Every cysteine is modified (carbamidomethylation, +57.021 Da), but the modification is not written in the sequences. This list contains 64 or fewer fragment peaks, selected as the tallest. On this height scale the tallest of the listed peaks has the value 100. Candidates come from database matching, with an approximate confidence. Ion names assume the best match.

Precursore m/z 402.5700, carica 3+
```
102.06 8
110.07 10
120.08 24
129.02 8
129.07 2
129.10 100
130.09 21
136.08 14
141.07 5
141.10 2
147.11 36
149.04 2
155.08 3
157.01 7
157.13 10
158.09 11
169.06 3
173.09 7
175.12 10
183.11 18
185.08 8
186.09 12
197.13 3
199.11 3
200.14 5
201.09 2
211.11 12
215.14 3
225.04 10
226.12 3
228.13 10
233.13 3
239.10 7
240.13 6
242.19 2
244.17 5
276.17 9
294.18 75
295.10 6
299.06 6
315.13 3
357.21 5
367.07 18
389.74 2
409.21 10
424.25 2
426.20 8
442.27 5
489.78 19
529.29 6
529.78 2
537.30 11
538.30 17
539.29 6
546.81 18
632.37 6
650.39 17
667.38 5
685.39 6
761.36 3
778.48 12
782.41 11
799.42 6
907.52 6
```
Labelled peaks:
| m/z | ion |
|---|---|
| 147.11 | y1 |
| 294.18 | y2 |
| 409.21 | y3 |
| 537.30 | y4 |
| 650.39 | y5 |
| 778.48 | y6 |
| 389.74 | y6^2 |
| 907.52 | y7 |
| 489.78 | y8^2 |
| 546.81 | y9^2 |
| 228.13 | b2 |
| 129.10 | y1-H2O |
| 130.09 | y1-NH3 |
| 276.17 | y2-H2O |
| 632.37 | y5-H2O |
| 211.11 | b2-NH3 |
| 538.30 | b5-H2O |
| 200.14 | a2 |
| 158.09 | NA-CO internal |
| 173.09 | AE-CO internal |
| 186.09 | NA internal |
| 201.09 | AE internal |
| 242.19 | KL internal |
| 315.13 | NAE internal |
| 357.21 | LKD internal |
| 442.27 | AEKL internal |
| 102.06 | Imm-E |
| 120.08 | Imm-F |
Proposed sequence: LNAEKLKDFK [0.99]
Elemental formula: C55H92N14O16
Mass error: +5.5 ppm
Explained intensity: 67%
Bonds covered: 9 of 9
Organism: Homo sapiens
Order not shown by the fragments: none

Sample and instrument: Sample species: Homo sapiens. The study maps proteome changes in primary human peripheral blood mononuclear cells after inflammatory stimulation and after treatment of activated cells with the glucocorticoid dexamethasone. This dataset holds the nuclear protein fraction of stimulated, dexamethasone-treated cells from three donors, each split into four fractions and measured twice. The peptides result from digestion with trypsin. Precursors were fragmented using HCD.